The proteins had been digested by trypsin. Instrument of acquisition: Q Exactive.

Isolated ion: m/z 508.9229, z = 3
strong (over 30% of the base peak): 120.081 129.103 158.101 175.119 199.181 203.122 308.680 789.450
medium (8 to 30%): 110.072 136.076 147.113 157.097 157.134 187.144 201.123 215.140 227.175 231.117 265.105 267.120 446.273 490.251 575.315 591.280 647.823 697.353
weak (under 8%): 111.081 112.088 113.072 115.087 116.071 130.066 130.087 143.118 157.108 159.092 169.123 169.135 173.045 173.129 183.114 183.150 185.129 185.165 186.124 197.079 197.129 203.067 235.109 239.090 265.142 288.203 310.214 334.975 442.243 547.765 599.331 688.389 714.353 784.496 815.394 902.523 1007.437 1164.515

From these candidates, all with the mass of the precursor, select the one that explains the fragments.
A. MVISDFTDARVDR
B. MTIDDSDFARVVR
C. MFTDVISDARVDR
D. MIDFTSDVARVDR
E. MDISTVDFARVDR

Select A (MVISDFTDARVDR). Matched b and y fragment ions: 8 for A, 2 for B, 3 for C, 3 for D and 3 for E.

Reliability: almost certain, 99%
Peak annotations: 175.119 is y_1 | 308.680 is y_5++ | 490.251 is y_8++ | 547.765 is y_9++ | 591.280 is y_10++ | 647.823 is y_11++ | 697.353 is y_12++ | 231.117 is b_2 | 157.108 is y_1-H2O | 599.331 is y_5-NH3 | 714.353 is y_6-NH3 | 815.394 is y_7-NH3 | 203.122 is a_2 | 173.129 is int. IS-CO | 183.114 is int. IS-H2O | 201.123 is int. IS | 203.067 is int. SD | 442.243 is int. DARV | 112.088 is imm. R-NH3 | 120.081 is imm. F